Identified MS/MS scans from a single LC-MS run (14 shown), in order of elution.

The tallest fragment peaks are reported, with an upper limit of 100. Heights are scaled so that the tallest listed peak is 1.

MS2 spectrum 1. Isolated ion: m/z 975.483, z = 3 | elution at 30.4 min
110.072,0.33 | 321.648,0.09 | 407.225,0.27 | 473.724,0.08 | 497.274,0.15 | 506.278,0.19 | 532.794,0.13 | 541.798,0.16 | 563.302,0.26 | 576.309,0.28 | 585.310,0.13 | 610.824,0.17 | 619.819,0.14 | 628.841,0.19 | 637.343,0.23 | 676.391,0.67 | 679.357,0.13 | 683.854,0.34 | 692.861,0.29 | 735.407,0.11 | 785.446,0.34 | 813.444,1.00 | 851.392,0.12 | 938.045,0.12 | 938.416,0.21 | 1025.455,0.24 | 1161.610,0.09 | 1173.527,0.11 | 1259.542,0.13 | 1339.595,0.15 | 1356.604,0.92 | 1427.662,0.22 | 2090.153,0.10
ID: [TMTpro]-EELHPTASSQLAPSFSSSSSSSSGPR (99%)
Formula: C116[13C]7H195N33[15N]2O47
Calculated monoisotopic mass: 2923.4120 Da
Assignments: 851.392 [y9], 938.416 [y10], 1025.455 [y11], 1259.542 [y13], 1356.604 [y14], 1427.662 [y15], 563.302 [b2], 676.391 [b3], 813.444 [b4], 407.225 [b4 2+], 506.278 [b6 2+], 541.798 [b7 2+], 585.310 [b8 2+], 692.861 [b10 2+], 1339.595 [y14-NH3], 497.274 [b6-H2O 2+], 532.794 [b7-H2O 2+], 576.309 [b8-H2O 2+], 619.819 [b9-H2O 2+], 683.854 [b10-H2O 2+], 785.446 [a4], 110.072 [Imm-H]

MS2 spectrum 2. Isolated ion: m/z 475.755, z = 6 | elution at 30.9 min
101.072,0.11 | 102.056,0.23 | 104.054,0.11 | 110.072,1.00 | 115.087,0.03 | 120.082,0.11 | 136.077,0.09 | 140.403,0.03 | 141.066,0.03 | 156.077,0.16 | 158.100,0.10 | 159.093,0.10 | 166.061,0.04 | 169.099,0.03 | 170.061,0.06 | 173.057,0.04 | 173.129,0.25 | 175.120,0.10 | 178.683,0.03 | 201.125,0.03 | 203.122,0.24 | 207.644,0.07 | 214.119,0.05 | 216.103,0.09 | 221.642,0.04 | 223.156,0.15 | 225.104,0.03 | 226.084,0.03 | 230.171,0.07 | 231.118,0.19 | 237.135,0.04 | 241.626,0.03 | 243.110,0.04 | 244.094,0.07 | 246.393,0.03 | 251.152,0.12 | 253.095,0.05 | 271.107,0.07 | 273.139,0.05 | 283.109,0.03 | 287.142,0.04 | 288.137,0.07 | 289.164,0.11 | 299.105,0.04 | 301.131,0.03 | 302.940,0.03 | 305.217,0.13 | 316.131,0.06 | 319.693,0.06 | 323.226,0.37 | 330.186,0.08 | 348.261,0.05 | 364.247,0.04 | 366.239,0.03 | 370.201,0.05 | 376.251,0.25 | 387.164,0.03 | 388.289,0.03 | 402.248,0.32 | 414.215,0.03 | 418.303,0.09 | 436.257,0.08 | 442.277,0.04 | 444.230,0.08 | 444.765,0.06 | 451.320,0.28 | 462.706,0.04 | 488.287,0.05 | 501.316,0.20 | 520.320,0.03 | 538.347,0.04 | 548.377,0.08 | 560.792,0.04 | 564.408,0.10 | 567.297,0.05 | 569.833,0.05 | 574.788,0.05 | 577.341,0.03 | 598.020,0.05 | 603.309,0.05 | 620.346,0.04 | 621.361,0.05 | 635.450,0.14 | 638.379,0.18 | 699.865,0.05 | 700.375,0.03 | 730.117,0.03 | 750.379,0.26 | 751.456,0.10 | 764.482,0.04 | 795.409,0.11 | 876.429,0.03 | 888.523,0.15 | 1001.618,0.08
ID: [TMTpro]-MVVNEGADGGQSVYHIHLHVLGGR (90%)
Formula: C118[13C]7H198N36[15N]2O36S
Calculated monoisotopic mass: 2848.4727 Da
Assignments: 175.120 [y1], 289.164 [y3], 402.248 [y4], 501.316 [y5], 638.379 [y6], 319.693 [y6 2+], 751.456 [y7], 888.523 [y8], 444.765 [y8 2+], 1001.618 [y9], 569.833 [y10 2+], 436.257 [b1], 243.110 [int(GGQ)], 244.094 [int(GAD)], 414.215 [int(YHI)], 101.072 [Imm-Q], 102.056 [Imm-E], 104.054 [Imm-M], 110.072 [Imm-H], 136.077 [Imm-Y], 305.217 [whole tag]

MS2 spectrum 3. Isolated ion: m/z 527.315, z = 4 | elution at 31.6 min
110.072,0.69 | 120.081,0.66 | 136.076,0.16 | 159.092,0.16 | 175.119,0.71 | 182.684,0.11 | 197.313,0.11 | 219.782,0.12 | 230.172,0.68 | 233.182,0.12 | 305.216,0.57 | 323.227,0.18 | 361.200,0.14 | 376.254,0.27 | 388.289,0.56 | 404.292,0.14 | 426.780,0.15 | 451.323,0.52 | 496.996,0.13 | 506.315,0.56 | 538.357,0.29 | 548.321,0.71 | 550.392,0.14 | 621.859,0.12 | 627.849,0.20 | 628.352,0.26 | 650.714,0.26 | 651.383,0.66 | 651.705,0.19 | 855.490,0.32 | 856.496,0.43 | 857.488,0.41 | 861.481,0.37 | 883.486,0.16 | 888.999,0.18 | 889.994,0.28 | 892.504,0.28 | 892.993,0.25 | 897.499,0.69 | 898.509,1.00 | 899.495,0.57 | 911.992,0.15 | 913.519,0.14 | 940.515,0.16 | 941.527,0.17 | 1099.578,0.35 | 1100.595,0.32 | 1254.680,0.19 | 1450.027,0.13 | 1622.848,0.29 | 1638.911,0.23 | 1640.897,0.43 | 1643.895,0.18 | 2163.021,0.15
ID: [TMTpro]-K[TMTpro]DGADFAK[TMTpro]WR (99%)
Formula: C78[13C]21H155N19[15N]6O24
Calculated monoisotopic mass: 2105.2203 Da
Assignments: 175.119 [y1], 361.200 [y2], 506.315 [y5 2+], 1254.680 [y8], 627.849 [y8 2+], 426.780 [b2 2+], 548.321 [b5 2+], 621.859 [b6 2+], 120.081 [Imm-F], 159.092 [Imm-W], 305.216 [whole tag], 628.352 [y8 2+ iso1]

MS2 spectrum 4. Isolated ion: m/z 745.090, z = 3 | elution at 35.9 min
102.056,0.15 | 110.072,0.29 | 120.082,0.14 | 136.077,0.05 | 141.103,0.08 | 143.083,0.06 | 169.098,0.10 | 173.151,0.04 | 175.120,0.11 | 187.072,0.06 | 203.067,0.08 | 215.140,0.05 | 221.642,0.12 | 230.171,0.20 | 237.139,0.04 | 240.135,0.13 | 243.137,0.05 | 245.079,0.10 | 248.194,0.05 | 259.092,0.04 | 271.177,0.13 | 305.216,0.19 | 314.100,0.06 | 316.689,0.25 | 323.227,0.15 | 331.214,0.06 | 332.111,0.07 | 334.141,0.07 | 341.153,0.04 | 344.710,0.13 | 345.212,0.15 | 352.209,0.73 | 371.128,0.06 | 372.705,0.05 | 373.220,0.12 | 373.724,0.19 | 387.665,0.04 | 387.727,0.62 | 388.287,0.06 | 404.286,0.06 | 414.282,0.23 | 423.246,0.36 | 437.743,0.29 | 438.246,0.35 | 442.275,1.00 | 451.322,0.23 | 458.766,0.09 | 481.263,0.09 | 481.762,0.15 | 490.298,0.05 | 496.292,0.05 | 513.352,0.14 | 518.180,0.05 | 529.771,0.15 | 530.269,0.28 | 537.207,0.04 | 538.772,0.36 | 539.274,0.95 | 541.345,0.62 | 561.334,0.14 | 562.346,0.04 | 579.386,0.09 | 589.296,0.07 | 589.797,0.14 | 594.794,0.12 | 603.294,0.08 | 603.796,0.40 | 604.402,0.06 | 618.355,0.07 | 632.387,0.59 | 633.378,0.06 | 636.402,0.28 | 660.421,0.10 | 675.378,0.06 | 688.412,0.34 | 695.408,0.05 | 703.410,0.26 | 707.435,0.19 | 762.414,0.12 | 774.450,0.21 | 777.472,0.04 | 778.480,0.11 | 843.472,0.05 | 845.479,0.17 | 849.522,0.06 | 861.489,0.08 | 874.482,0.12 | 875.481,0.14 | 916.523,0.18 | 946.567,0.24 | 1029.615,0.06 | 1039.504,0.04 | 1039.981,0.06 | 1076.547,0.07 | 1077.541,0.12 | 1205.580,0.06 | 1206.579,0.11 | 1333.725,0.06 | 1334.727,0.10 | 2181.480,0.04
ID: [TMTpro]-GAGAAAAAALEEPAAAGQK[TMTpro] (90%)
Formula: C84[13C]14H163N23[15N]4O31
Calculated monoisotopic mass: 2232.2359 Da
Assignments: 451.322 [y1], 579.386 [y2], 636.402 [y3], 707.435 [y4], 778.480 [y5], 849.522 [y6], 946.567 [y7], 490.298 [b3], 561.334 [b4], 703.410 [b6], 774.450 [b7], 845.479 [b8], 916.523 [b9], 1029.615 [b10], 562.346 [y2-NH3], 102.056 [Imm-E], 305.216 [whole tag]

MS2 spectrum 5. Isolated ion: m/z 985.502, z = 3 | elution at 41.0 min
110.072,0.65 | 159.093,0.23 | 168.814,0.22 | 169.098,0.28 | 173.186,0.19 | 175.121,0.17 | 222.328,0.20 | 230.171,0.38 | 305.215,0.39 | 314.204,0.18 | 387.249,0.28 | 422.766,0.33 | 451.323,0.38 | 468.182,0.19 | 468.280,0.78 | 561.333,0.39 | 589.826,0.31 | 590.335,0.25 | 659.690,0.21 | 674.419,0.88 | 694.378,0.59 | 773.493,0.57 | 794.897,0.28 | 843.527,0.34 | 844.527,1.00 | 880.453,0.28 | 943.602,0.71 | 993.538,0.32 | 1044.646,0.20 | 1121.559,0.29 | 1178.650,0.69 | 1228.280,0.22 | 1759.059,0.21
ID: [TMTpro]-YPEWLQSHQDSTPPEQFEK[TMTpro] (90%)
Formula: C122[13C]14H198N28[15N]4O41
Calculated monoisotopic mass: 2953.4743 Da
Assignments: 451.323 [y1], 1178.650 [y7], 589.826 [y7 2+], 468.280 [b1], 694.378 [b3], 880.453 [b4], 993.538 [b5], 794.897 [b10 2+], 110.072 [Imm-H], 159.093 [Imm-W], 305.215 [whole tag]

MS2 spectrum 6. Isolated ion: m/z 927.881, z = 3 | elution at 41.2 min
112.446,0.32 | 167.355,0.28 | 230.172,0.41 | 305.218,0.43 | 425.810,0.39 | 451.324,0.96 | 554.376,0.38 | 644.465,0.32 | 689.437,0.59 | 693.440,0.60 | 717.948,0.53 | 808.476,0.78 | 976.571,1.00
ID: [TMTpro]-LK[TMTpro]TSPIEGLSGNPADLEK[TMTpro] (90%)
Formula: C105[13C]21H212N24[15N]6O38
Calculated monoisotopic mass: 2780.6105 Da
Assignments: 451.324 [y1], 693.440 [y3], 808.476 [y4], 976.571 [y6], 425.810 [b2 2+], 689.437 [b7 2+], 717.948 [b8 2+], 305.218 [whole tag]

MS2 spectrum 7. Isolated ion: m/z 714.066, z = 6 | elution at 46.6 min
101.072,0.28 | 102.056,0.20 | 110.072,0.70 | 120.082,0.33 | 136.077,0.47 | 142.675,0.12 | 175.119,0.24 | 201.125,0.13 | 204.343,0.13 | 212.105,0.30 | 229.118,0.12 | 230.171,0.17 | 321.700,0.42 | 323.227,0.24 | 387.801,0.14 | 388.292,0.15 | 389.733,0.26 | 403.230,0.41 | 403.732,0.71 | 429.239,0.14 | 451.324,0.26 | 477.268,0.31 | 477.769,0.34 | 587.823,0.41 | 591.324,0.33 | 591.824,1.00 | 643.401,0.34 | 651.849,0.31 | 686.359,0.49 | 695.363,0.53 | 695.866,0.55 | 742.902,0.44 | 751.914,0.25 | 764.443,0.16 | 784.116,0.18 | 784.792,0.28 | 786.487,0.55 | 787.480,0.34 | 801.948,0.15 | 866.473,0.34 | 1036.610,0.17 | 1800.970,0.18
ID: [TMTpro]-SSLATMAHAQSLVEAQPNVDK[TMTpro]LVEDHLAVQSLIR (90%)
Formula: C174[13C]14H314N48[15N]4O58S
Calculated monoisotopic mass: 4278.3291 Da
Assignments: 175.119 [y1], 786.487 [y7], 1036.610 [y9], 784.116 [y18 3+], 764.443 [b5], 587.823 [b9 2+], 651.849 [b10 2+], 695.363 [b11 2+], 751.914 [b12 2+], 686.359 [b11-H2O 2+], 742.902 [b12-H2O 2+], 429.239 [int(SLVE)], 101.072 [Imm-Q], 102.056 [Imm-E], 110.072 [Imm-H], 695.866 [b11 2+ iso1]

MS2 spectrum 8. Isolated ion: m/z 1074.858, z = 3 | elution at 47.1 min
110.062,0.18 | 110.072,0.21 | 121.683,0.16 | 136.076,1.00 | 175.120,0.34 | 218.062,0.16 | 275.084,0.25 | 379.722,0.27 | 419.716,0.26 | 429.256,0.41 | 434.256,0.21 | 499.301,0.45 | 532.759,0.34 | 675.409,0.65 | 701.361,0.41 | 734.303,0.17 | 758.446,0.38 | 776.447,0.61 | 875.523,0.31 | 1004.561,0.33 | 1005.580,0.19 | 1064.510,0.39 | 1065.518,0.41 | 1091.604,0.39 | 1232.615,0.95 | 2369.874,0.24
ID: [TMTpro]-ELGATVESYVSYC[Carbamidomethyl]GGLPAPEHSDNPLR (90%)
Formula: C134[13C]7H217N35[15N]2O47S
Calculated monoisotopic mass: 3221.5624 Da
Assignments: 175.120 [y1], 499.301 [y4], 701.361 [y6], 419.716 [y7 2+], 1064.510 [y9], 532.759 [y9 2+], 1232.615 [y11], 434.256 [b1], 675.409 [b4], 776.447 [b5], 875.523 [b6], 1004.561 [b7], 1091.604 [b8], 758.446 [b5-H2O], 218.062 [int(C[Carbamidomethyl]G)], 275.084 [int(C[Carbamidomethyl]GG)], 110.072 [Imm-H], 136.076 [Imm-Y], 1065.518 [y9 iso1]

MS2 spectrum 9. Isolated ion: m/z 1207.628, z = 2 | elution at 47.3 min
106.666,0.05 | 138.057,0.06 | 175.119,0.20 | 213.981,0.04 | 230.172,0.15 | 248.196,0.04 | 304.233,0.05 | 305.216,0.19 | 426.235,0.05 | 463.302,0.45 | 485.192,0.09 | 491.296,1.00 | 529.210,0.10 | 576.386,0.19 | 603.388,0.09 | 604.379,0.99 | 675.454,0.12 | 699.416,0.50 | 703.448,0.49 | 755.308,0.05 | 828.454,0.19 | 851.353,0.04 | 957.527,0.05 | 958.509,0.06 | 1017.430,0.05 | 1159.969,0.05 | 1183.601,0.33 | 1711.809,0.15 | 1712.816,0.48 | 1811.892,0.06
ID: [TMTpro]-WIVPGGGMEPEEEPSVAAVR (90%)
Formula: C101[13C]7H169N25[15N]2O33S
Calculated monoisotopic mass: 2413.2272 Da
Assignments: 175.119 [y1], 699.416 [y7], 828.454 [y8], 1183.601 [y11], 1711.809 [y17], 491.296 [b1], 604.379 [b2], 703.448 [b3], 463.302 [a1], 576.386 [a2], 675.454 [a3], 426.235 [int(PSVAA)], 485.192 [int(EPEE)], 529.210 [int(PGGGME)], 305.216 [whole tag]

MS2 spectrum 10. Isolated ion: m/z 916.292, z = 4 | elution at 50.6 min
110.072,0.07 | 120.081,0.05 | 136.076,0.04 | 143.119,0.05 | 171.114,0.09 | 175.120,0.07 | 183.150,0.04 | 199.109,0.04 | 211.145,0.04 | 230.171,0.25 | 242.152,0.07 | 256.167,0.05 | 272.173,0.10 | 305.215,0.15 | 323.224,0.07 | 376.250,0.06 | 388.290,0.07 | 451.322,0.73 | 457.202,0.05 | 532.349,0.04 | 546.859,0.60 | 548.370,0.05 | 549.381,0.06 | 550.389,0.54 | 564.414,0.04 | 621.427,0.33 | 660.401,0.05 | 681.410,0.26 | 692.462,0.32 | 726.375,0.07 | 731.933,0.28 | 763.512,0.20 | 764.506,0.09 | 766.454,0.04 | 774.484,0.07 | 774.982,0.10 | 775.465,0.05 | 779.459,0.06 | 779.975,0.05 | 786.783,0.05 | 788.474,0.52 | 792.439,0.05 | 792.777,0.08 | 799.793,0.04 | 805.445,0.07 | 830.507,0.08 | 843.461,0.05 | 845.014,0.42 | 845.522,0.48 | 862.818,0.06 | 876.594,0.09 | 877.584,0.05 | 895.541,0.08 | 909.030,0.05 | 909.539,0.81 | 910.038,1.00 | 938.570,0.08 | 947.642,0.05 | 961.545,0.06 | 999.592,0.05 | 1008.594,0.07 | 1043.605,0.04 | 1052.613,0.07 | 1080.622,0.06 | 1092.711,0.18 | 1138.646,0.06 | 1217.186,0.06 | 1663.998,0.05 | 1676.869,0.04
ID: [TMTpro]-AGNLK[TMTpro]PGDTIIEPTSGNTGIGLALAAAVK[TMTpro] (99%)
Formula: C144[13C]21H280N36[15N]6O49
Calculated monoisotopic mass: 3661.1236 Da
Assignments: 451.322 [y1], 550.389 [y2], 621.427 [y3], 692.462 [y4], 763.512 [y5], 876.594 [y6], 376.250 [b1], 660.401 [b4], 1092.711 [b5], 546.859 [b5 2+], 681.410 [b8 2+], 731.933 [b9 2+], 788.474 [b10 2+], 845.014 [b11 2+], 909.539 [b12 2+], 1008.594 [b14 2+], 1080.622 [b16 2+], 779.459 [b10-H2O 2+], 999.592 [b14-H2O 2+], 1043.605 [b15-NH3 2+], 143.119 [int(GI-CO)], 171.114 [int(GI)], 199.109 [int(PT)], 242.152 [int(GLA)], 256.167 [int(ALA)], 305.215 [whole tag], 845.522 [b11 2+ iso1], 910.038 [b12 2+ iso1]

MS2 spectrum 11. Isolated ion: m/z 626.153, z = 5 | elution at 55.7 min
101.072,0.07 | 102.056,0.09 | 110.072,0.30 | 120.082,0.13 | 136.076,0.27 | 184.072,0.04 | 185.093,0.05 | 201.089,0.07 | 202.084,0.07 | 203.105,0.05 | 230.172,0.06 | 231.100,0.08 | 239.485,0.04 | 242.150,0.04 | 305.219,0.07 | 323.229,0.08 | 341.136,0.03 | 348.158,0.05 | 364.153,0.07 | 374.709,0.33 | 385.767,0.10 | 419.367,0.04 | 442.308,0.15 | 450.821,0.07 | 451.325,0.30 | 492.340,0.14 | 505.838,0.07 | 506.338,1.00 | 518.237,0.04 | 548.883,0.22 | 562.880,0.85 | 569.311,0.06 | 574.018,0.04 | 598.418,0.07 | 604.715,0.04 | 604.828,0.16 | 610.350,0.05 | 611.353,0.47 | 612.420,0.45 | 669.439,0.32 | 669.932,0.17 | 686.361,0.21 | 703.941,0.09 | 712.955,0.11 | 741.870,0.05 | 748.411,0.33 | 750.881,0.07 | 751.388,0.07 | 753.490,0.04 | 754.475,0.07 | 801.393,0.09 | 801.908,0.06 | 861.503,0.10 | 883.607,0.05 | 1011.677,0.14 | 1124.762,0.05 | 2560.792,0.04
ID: [TMTpro]-RPLVLQLVNSTTEYAEFLHC[Carbamidomethyl]K[TMTpro] (99%)
Formula: C129[13C]14H230N32[15N]4O39S
Calculated monoisotopic mass: 3125.7193 Da
Assignments: 451.325 [y1], 611.353 [y2], 748.411 [y3], 374.709 [y3 2+], 861.503 [y4], 569.311 [y6 2+], 604.828 [y7 2+], 686.361 [y8 2+], 750.881 [y9 2+], 801.393 [y10 2+], 385.767 [b4 2+], 883.607 [b5], 442.308 [b5 2+], 1011.677 [b6], 506.338 [b6 2+], 1124.762 [b7], 562.880 [b7 2+], 612.420 [b8 2+], 669.439 [b9 2+], 712.955 [b10 2+], 741.870 [y9-H2O 2+], 753.490 [b4-NH3], 703.941 [b10-H2O 2+], 754.475 [b11-H2O 2+], 184.072 [int(NS-H2O)], 185.093 [int(TT-H2O)], 201.089 [int(AE)], 202.084 [int(NS)], 203.105 [int(TT)], 231.100 [int(TE)], 242.150 [int(LQ)], 348.158 [int(AEF)], 364.153 [int(EYA)], 101.072 [Imm-Q], 102.056 [Imm-E], 110.072 [Imm-H], 120.082 [Imm-F], 136.076 [Imm-Y], 305.219 [whole tag], 751.388 [y9 2+ iso1]

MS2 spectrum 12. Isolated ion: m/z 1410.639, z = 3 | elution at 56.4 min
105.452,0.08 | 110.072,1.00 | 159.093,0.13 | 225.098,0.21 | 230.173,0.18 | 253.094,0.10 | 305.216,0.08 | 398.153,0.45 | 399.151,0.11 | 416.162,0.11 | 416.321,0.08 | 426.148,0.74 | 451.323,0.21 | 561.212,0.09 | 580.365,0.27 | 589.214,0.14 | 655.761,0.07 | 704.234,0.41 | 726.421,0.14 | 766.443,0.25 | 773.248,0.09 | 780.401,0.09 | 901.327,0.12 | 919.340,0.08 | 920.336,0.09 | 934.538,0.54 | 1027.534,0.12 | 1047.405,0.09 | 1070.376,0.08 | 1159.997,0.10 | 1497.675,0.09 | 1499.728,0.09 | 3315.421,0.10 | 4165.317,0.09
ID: [Acetyl]-MDHYDSQQTNDYMQPEEDWDRDLLLDPAWEK[TMTpro] (90%)
Formula: C178[13C]7H266N44[15N]2O64S2
Calculated monoisotopic mass: 4228.8591 Da
Assignments: 451.323 [y1], 580.365 [y2], 766.443 [y3], 934.538 [y5], 426.148 [b3], 589.214 [b4], 704.234 [b5], 919.340 [b7], 1047.405 [b8], 773.248 [b6-H2O], 901.327 [b7-H2O], 398.153 [a3], 225.098 [int(DH-CO)], 253.094 [int(DH)], 416.162 [int(DHY)], 110.072 [Imm-H], 159.093 [Imm-W], 305.216 [whole tag], 920.336 [b7 iso1]

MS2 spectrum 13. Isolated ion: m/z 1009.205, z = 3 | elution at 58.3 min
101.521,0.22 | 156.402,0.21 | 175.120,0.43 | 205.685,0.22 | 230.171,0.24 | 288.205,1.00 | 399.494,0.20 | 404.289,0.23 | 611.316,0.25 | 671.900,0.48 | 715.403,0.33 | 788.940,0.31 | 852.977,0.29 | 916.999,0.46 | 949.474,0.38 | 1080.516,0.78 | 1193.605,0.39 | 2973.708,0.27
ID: [TMTpro]-K[TMTpro]TLFEDSFQQIMSFSPQDLR (90%)
Formula: C124[13C]14H215N29[15N]4O40S
Calculated monoisotopic mass: 3024.5876 Da
Assignments: 175.120 [y1], 288.205 [y2], 949.474 [y8], 1080.516 [y9], 1193.605 [y10], 671.900 [b6 2+], 715.403 [b7 2+], 788.940 [b8 2+], 852.977 [b9 2+], 916.999 [b10 2+], 611.316 [y5-NH3]

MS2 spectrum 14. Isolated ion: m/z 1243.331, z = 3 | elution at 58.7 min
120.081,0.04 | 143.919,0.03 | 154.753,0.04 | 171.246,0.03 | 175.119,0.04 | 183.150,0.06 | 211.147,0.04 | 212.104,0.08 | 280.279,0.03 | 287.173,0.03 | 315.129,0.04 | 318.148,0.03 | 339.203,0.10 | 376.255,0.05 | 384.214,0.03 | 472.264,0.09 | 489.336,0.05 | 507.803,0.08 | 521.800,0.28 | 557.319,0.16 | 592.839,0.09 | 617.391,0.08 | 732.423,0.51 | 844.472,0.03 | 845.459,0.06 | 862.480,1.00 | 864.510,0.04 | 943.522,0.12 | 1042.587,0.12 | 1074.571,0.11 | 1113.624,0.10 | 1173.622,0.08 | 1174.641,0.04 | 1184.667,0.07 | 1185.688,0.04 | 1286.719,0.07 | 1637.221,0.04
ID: [TMTpro]-ALQDPNVAAFMVEPIQGEAGVIVPDPGYLTGVR (90%)
Formula: C162[13C]7H268N40[15N]2O50S
Calculated monoisotopic mass: 3726.9616 Da
Assignments: 175.119 [y1], 862.480 [y8], 1074.571 [y10], 1173.622 [y11], 1286.719 [y12], 376.255 [b1], 489.336 [b2], 617.391 [b3], 732.423 [b4], 943.522 [b6], 1042.587 [b7], 1113.624 [b8], 1184.667 [b9], 844.472 [y8-H2O], 845.459 [y8-NH3], 183.150 [int(PI-CO)], 211.147 [int(PI)], 212.104 [int(PN)], 315.129 [int(QGE)], 318.148 [int(PGY)], 339.203 [int(PIQ)], 120.081 [Imm-F]

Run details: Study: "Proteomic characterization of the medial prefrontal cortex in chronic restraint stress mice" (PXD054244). Biological source: Mus musculus. Chronic restraint stress was used to model depression in mice, and proteins of the medial prefrontal cortex were compared between stressed and control mice by TMT-labelled quantitative proteomics. Differential proteins were analysed for functional enrichment, pointing to synaptic function, autophagy and Wnt2b/beta-catenin signalling. Sample details: material: medial prefrontal cortex. For digestion, trypsin was used. Measurements were performed with Orbitrap Fusion Lumos as the instrument.